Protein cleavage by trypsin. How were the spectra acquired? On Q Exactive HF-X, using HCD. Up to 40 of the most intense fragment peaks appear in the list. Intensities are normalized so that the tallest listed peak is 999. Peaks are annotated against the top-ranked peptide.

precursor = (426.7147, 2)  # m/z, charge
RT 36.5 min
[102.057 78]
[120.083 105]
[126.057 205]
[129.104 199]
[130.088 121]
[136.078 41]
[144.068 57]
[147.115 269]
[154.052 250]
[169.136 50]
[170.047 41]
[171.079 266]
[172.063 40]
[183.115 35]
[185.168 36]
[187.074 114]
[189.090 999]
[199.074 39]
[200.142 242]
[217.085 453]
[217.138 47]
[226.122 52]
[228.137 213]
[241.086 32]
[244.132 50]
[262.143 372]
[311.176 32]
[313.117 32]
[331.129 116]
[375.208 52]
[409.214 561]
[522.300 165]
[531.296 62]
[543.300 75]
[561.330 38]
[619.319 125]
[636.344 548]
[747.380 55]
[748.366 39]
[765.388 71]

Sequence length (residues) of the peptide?
The peptide is 7 residues long.

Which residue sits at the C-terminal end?
Lysine, written K.

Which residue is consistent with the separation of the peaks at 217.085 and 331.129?
The difference is 114.044, which corresponds to asparagine (N), residue mass 114.043.

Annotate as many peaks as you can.
147.115,y1
262.143,y2
409.214,y3
522.300,y4
636.344,y5
765.388,y6
217.085,b2
331.129,b3
129.104,y1-H2O
130.088,y1-NH3
244.132,y2-H2O
619.319,y5-NH3
747.380,y6-H2O
748.366,y6-NH3
199.074,b2-H2O
313.117,b3-H2O
189.090,a2
200.142,int NI-CO
228.137,int NI
375.208,int NIF
102.057,imm(E)
120.083,imm(F)

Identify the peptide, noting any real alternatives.
SENIFDK (99%)

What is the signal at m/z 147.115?
Assignment for m/z 147.115: y1, i.e. the last residue (K), charge 1+.

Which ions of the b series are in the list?
b2 and b3.

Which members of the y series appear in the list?
y1, y2, y3, y4, y5 and y6.